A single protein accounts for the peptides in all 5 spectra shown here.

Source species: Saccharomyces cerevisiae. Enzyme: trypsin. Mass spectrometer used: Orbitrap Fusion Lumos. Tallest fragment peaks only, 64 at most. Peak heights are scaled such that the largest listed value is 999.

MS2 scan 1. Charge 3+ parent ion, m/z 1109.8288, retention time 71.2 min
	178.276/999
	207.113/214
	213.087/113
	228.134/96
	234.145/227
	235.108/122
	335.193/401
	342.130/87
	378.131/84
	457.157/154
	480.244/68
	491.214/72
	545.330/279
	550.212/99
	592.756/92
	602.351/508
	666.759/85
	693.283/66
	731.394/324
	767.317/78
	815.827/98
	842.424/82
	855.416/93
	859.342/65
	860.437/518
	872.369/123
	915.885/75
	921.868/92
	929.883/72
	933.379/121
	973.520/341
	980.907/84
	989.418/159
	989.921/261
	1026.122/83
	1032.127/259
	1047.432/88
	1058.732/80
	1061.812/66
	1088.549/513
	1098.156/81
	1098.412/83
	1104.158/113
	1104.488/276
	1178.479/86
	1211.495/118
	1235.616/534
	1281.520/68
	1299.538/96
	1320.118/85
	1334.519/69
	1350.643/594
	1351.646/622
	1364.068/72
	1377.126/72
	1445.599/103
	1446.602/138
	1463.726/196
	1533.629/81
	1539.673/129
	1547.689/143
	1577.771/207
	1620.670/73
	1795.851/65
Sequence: FSPDEDFEHNNLSSMNLDFDIEEGPITSK, confident, 99%
Matched peaks: a2 = 207.113, int(PD) = 213.087, int(NL) = 228.134, y2 = 234.145, b2 = 235.108, y3 = 335.193, int(PDE) = 342.130, int(DFD) = 378.131, int(PDED) = 457.157, int(LDFD) = 491.214, y5 = 545.330, y6 = 602.351, b11++ = 666.759, y7 = 731.394, y8-H2O = 842.424, y8 = 860.437, y9 = 973.520, b17-NH3++ = 980.907, b17++ = 989.418, b17++ M+1 = 989.921, y10 = 1088.549, precursor-NH3+++ = 1104.158, precursor-NH3+++ M+1 = 1104.488, y11 = 1235.616, y12 = 1350.643, y12 M+1 = 1351.646, b12 = 1445.599, b12 M+1 = 1446.602, y13 = 1463.726, y14 = 1577.771, y16 = 1795.851

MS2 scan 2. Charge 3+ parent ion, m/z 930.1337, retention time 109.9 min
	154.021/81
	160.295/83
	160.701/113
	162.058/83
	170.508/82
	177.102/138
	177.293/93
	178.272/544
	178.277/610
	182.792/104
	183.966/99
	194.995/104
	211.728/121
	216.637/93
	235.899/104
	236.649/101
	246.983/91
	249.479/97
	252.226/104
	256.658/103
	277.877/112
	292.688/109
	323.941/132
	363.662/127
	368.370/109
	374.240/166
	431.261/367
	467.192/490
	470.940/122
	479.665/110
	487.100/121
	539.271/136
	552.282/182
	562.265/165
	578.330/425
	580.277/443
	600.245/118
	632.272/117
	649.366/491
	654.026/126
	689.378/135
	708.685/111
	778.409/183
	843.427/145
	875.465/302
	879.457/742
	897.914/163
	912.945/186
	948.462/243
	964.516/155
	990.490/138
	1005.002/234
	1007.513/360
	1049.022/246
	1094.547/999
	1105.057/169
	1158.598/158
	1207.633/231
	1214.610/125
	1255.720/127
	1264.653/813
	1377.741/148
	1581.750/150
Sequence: GFFDILSLATEGC(cam)IGLSQTEAFGNIK, confident, 99%
Matched peaks: a2 = 177.102, y3 = 374.240, y4 = 431.261, b4 = 467.192, a5 = 552.282, b5-H2O = 562.265, y5 = 578.330, b5 = 580.277, y6 = 649.366, y13++ = 689.378, y7 = 778.409, b8-H2O = 875.465, y8 = 879.457, y17++ = 912.945, y18++ = 948.462, b9 = 964.516, y9-NH3 = 990.490, y19++ = 1005.002, y9 = 1007.513, y10 = 1094.547, y21++ = 1105.057, y11 = 1207.633, y12 = 1264.653, y13 = 1377.741, b15 = 1581.750

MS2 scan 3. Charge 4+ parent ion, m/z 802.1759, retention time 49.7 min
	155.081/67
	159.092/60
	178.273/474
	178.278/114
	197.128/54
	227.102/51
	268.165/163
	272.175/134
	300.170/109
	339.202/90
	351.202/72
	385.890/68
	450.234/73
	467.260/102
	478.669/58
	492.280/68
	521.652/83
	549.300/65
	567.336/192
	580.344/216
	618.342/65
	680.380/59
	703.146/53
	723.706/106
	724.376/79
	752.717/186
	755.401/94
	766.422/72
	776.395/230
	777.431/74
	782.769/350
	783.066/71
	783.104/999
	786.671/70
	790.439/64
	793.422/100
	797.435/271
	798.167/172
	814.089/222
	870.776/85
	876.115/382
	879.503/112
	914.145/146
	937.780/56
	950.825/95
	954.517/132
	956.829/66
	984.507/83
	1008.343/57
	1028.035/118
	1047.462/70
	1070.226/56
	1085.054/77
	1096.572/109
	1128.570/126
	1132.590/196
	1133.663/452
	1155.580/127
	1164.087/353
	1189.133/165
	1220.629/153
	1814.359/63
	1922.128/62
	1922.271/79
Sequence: GPLAQIWLASNM(ox)SNIPRGSVIQTHIAESAK, confident, 99%
Matched peaks: b2 = 155.081, Imm-W = 159.092, b3 = 268.165, int(IW-CO) = 272.175, int(IW) = 300.170, b4 = 339.202, b5-NH3 = 450.234, b5 = 467.260, y10++ = 549.300, b6 = 580.344, y6 = 618.342, y20+++ = 723.706, y21+++ = 752.717, y7 = 755.401, b7 = 766.422, y22+++ = 776.395, y15++ = 797.435, y23+++ = 814.089, y24+++ = 876.115, b8 = 879.503, y18++ = 954.517, y9 = 984.507, y19++ = 1028.035, y20++ = 1085.054, y21-CH4SO++ = 1096.572, y21++ = 1128.570, y22-NH3++ = 1155.580, y22++ = 1164.087, y23++ = 1220.629

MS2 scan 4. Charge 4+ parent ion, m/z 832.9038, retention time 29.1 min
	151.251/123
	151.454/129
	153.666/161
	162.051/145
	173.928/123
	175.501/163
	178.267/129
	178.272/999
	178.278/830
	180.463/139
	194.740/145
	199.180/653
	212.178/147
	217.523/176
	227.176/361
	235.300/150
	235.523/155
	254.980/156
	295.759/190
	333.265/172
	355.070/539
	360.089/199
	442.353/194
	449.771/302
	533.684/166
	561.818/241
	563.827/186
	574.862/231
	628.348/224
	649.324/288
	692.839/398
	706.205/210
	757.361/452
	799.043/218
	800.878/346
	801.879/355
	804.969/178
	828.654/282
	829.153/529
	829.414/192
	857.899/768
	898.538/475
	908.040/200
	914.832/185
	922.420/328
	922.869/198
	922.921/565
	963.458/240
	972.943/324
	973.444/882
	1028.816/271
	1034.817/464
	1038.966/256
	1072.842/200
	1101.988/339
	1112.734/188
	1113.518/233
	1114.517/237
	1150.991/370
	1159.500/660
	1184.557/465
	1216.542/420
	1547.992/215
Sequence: LLNTKSIQIDEETENSESIASSNTYKEER, confident, 99%
Matched peaks: a2 = 199.180, b2 = 227.176, b8++ = 449.771, b10++ = 563.827, b11++ = 628.348, y11++ = 649.324, y12++ = 692.839, y13++ = 757.361, y14++ = 800.878, precursor-NH3++++ = 828.654, y15++ = 857.899, b8 = 898.538, y16++ = 922.420, y16++ M+1 = 922.921, y17++ = 972.943, y27+++ = 1034.817, y19++ = 1101.988, y9 = 1113.518, y9 M+1 = 1114.517, y20-NH3++ = 1150.991, y20++ = 1159.500, y10 = 1184.557

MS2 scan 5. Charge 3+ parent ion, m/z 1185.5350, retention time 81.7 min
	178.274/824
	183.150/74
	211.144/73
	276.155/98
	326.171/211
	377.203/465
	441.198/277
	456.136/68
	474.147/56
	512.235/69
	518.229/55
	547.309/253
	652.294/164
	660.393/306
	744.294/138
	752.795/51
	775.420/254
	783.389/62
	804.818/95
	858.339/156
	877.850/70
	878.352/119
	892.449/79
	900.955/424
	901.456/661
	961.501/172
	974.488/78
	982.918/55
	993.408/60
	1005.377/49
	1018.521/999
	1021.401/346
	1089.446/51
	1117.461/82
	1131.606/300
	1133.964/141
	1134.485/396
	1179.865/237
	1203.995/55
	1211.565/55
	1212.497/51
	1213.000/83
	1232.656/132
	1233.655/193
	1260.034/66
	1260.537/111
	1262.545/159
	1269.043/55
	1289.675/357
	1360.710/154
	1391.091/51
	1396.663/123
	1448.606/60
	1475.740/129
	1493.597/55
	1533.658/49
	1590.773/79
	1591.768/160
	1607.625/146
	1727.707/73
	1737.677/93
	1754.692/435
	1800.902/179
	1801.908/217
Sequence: NFDTHENYIQDDDFPLDDAGTIGWDLGITEK, confident, 99%
Matched peaks: int(PL-CO) = 183.150, int(PL) = 211.144, y2 = 276.155, int(PLD) = 326.171, y3 = 377.203, int(PLDD) = 441.198, int(QDDD) = 474.147, int(PLDDA) = 512.235, y5 = 547.309, y6 = 660.393, b6 = 744.294, y7 = 775.420, b7 = 858.339, b14++ = 877.850, b14++ M+1 = 878.352, y17-NH3++ = 892.449, y17++ = 900.955, y17++ M+1 = 901.456, y8 = 961.501, y18++ = 974.488, b16++ = 982.918, a8 = 993.408, y9 = 1018.521, b8 = 1021.401, b9-NH3 = 1117.461, y10 = 1131.606, b9 = 1134.485, precursor-NH3+++ = 1179.865, b21-NH3++ = 1203.995, b21++ = 1212.497, b21++ M+1 = 1213.000, y11 = 1232.656, y11 M+1 = 1233.655, b22-H2O++ = 1260.034, b22-NH3++ = 1260.537, b10 = 1262.545, b22++ = 1269.043, y12 = 1289.675, y13 = 1360.710, y14 = 1475.740, y15 = 1590.773, b13 = 1607.625, b14-NH3 = 1737.677, b14 = 1754.692, y17 = 1800.902, y17 M+1 = 1801.908

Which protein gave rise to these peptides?
Sister chromatid cohesion protein 1 (MCD1, Q12158).

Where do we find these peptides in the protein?
GPLAQIWLASNMSNIPRGSVIQTHIAESAK (19-48), FSPDEDFEHNNLSSMNLDFDIEEGPITSK (182-210), NFDTHENYIQDDDFPLDDAGTIGWDLGITEK (222-252), LLNTKSIQIDEETENSESIASSNTYKEER (320-348), GFFDILSLATEGCIGLSQTEAFGNIK (527-552).

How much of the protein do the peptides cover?
Of 566 residues, they cover 145 (26%).